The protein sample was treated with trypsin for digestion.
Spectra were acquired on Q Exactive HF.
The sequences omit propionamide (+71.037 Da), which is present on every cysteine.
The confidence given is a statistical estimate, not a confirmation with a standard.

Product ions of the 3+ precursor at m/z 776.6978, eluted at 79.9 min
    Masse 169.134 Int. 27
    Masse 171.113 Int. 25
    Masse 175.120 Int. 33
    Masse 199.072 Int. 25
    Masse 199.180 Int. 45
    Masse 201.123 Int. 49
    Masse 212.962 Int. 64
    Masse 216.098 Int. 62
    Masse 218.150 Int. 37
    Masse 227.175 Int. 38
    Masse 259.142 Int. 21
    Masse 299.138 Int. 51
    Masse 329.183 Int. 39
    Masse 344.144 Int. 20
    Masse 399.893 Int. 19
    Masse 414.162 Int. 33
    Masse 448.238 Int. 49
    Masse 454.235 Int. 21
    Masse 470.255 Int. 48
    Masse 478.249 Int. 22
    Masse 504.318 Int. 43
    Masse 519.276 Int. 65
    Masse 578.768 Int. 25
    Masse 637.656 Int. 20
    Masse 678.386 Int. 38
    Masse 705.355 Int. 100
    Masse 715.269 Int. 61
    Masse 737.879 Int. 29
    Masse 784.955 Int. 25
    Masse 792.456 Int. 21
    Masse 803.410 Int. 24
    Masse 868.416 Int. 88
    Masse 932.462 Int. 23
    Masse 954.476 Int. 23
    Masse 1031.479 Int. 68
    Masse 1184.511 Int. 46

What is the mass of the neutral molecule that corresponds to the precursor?
Multiplying (m/z − 1.00728) by 3 gives a neutral mass of 2327.072 Da.

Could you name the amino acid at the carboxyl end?
That is lysine (K).

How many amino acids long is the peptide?
It contains 19 residues.

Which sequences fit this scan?
- LINEPSNDWDIYYWATEAK 99%

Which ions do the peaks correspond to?
a2 at 199.180, y2-NH3 at 201.123, y2 at 218.150, b2 at 227.175, y3-H2O at 329.183, internal PSND at 414.162, y4 at 448.238, b4 at 470.255, y5 at 519.276, y6 at 705.355, internal PSNDWD at 715.269, y7 at 868.416, y8 at 1031.479, b10 at 1184.511

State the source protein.
Succinate dehydrogenase assembly factor 2, mitochondrial (SDHAF2, Q3ZBC2), residues 108 to 126.